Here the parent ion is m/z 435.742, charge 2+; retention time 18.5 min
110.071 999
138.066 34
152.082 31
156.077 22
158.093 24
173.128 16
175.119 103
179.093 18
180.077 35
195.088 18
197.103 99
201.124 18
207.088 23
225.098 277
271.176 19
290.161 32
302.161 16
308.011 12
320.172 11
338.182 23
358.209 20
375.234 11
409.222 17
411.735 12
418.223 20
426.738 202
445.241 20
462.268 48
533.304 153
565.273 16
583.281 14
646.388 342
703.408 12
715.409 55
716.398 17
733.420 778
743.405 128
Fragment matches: {"y1": 175.119, "y3": 375.234, "y4": 462.268, "y5": 533.304, "y6": 646.388, "y7": 733.420, "b2": 225.098, "b3": 338.182, "b4": 409.222, "b6": 583.281, "y1-17": 158.093, "y2-17": 271.176, "y3-17": 358.209, "y4-17": 445.241, "y7-18": 715.409, "y7-17": 716.398, "b2-18": 207.088, "b3-18": 320.172, "b6-18": 565.273, "a2": 197.103, "parent-18^2": 426.738, "internal-SL-28": 173.128, "internal-SL": 201.124, "imm. H": 110.071}
Call: HSLASSLR (0.99)
Formula: C36H63N13O12
Bond coverage: 7 of 7
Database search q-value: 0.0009
Protein: Segment polarity protein dishevelled homolog DVL-3 (DVL3, Q92997)
Location: 638-645
Protein's organism: Homo sapiens
Precursor neutral mass: 869.469 Da
Specificity: one end was not made by the enzyme
Order not shown by the fragments: none

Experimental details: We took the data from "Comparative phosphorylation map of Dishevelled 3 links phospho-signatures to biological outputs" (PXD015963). Sample source (organism): Homo sapiens. The digest was prepared with trypsin. Instrument used: LTQ Orbitrap Elite. Fragmentation used: HCD.